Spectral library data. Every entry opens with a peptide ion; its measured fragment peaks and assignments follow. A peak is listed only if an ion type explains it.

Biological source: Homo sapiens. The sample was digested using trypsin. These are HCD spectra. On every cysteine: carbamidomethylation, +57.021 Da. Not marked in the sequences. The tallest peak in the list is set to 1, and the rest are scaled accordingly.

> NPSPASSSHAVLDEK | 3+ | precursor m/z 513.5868
  110.072 : 0.330 "immonium H"
  129.102 : 0.906 "y1-H2O"
  130.086 : 0.259 "y1-NH3"
  147.113 : 0.455 "y1"
  157.097 : 0.370 "internal-PS-CO"
  185.092 : 0.352 "internal-PS"
  195.077 : 0.598 "b2-NH3"
  212.103 : 0.748 "b2"
  258.145 : 0.953 "y2-H2O"
  276.155 : 1.000 "y2"
  282.108 : 0.242 "b3-NH3"
  414.213 : 0.224 "y12+++"
  493.252 : 0.238 "y9++"
  504.268 : 0.257 "y4"
  536.768 : 0.587 "y10++"
  572.287 : 0.344 "y11++"
  603.337 : 0.271 "y5"
  620.812 : 0.752 "y12++"
  664.329 : 0.315 "y13++"
  674.371 : 0.475 "y6"
  1072.527 : 0.249 "y10"
Confidence: firm, 99%